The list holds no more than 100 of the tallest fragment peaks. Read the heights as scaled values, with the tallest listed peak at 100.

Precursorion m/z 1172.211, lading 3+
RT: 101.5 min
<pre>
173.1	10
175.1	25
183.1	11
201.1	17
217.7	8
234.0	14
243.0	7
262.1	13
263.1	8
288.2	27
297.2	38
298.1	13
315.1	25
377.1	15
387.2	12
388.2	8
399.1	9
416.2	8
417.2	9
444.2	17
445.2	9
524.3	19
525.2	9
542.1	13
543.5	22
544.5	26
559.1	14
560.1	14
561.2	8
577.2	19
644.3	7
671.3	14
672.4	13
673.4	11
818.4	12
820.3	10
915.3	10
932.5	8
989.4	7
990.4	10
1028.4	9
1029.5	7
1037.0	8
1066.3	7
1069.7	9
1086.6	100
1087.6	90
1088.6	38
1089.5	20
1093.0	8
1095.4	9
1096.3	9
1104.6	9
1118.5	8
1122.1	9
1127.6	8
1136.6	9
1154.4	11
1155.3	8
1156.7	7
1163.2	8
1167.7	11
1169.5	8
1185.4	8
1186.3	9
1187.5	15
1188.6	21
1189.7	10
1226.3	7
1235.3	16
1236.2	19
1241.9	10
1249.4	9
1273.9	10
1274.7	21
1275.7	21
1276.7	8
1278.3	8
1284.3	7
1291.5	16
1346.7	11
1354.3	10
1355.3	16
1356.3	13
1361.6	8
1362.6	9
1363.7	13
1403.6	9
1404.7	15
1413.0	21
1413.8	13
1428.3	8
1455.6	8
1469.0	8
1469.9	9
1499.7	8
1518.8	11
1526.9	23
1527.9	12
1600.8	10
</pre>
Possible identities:
  EANFDINQLYDCNWVVVNCSTPGNFFHVLR | firm, 99%
PTMs: none | Calculated monoisotopic mass: 3513.6234 Da | Share of listed intensity explained: 32% | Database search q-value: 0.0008 | Protein: 2-oxoglutarate dehydrogenase complex component E1 (OGDH, Q02218) | Taxon: Homo sapiens | Observed mass: 3513.611 Da | Order taken from the database: E1-A2, F4-D5, I6-N18, G23-N24
Assignments: 173.1 is a2, 175.1 is y1, 183.1 is b2-H2O, 201.1 is b2, 288.2 is y2, 297.2 is b3-H2O, 315.1 is b3, 387.2 is y3, 444.2 is b4-H2O, 524.3 is y4, 577.2 is b5, 671.3 is y5, 818.4 is y6, 915.3 is b8-NH3, 989.4 is y8, 1069.7 is b18++, 1086.6 is y9, 1187.5 is y10, 1274.7 is y11, 1275.7 is y11 iso1, 1469.9 is y25++, 1600.8 is y27++

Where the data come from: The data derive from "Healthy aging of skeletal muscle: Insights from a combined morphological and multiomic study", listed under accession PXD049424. The biological material was derived from Homo sapiens. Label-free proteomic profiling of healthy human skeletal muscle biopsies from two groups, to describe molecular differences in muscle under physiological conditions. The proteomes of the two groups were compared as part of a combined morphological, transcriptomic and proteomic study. Experimental condition: material: skeletal muscle biopsy; clinical group: healthy (no neuromuscular disorder); extract: whole tissue protein lysate, tryptic digest. Digestion was done with trypsin. Fragmentation was carried out by HCD, with Orbitrap Fusion Lumos as the instrument. Expect fragment mass errors of up to 0.5 m/z.